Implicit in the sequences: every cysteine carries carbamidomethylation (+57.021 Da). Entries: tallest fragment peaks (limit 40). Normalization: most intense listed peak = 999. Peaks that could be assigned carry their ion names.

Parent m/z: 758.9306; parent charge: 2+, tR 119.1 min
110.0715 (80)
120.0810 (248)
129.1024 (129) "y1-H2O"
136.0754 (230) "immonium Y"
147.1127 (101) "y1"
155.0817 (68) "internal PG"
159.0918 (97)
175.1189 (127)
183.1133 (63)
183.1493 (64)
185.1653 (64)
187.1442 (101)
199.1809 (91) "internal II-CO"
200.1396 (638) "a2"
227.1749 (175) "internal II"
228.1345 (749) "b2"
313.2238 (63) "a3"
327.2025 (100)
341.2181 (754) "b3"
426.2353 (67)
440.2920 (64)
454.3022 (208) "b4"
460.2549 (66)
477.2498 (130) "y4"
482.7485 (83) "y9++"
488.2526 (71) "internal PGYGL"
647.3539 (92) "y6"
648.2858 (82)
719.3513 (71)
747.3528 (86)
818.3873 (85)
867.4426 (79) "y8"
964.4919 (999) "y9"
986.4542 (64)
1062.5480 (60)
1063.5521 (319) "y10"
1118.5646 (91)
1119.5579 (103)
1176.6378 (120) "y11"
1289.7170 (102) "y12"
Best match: NIIIVPGYGLCVAK 0.99
Mods: only the fixed ones
Theoretical neutral mass: 1515.8483 Da
Error: -1.1 ppm
Bonds covered: 8 of 13
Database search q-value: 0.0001
Precursor neutral mass: 1515.847 Da
Stretches of unproven order: N1-I2, G7-Y8, G9-L10, C11-A13

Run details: Source organism: Dreissena rostriformis bugensis. Digestive gland lysed in urea/thiourea/CHAPS buffer, sonicated, reduced, alkylated and trypsin-digested in solution; nano-LC on PepMap C18 (50 cm) with 170 min gradient; Q Exactive HF-X data-dependent acquisition, top 15. Sample conditions: material: digestive gland. The peptides result from digestion with trypsin. The mass spectrometer used for acquisition was Q Exactive HF-X.